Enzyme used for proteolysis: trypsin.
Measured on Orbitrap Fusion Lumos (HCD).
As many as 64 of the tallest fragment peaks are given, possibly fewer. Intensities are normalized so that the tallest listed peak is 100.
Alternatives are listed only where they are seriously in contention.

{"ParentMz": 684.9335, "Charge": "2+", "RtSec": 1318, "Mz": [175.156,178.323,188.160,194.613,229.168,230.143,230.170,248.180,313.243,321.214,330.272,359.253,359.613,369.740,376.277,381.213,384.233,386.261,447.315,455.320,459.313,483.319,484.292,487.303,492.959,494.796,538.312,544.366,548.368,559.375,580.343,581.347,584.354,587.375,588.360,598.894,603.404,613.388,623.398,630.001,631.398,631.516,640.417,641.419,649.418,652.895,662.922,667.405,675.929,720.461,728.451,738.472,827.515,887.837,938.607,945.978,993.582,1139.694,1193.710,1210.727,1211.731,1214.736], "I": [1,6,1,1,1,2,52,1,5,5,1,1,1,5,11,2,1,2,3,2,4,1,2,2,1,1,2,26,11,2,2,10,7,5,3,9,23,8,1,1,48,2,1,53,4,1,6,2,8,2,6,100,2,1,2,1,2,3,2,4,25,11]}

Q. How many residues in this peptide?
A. Its length is 9 residues.

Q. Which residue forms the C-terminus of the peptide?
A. K = lysine.

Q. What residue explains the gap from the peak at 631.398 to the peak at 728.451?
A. The interval measures 97.053 and matches proline (P), residue mass 97.053.

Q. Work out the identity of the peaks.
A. 230.170 (tag ion) | 321.214 (y4²⁺) | 359.253 (y1-NH3) | 369.740 (y5²⁺) | 376.277 (y1) | 447.315 (y2) | 455.320 (int. K[TMT6plex]P) | 459.313 (int. TK[TMT6plex]) | 544.366 (y3) | 548.368 (y6²⁺) | 598.894 (y7²⁺) | 603.404 (a4) | 613.388 (b4-H2O) | 631.398 (b4) | 640.417 (y8-H2O²⁺) | 641.419 (y4) | 649.418 (y8²⁺) | 675.929 (prec-H2O²⁺) | 728.451 (b5) | 738.472 (y5)

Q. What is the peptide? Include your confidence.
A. ATTK[TMT6plex]PPPAK[TMT6plex] [99%]

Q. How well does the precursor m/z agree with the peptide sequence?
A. Calculated m/z: 684.9344; error: -1.3 ppm.

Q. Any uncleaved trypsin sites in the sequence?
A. No missed sites.

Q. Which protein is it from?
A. Nucleolar and coiled-body phosphoprotein 1 (NOLC1, Q14978), residues 348 to 356.

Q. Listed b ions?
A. b4 and b5.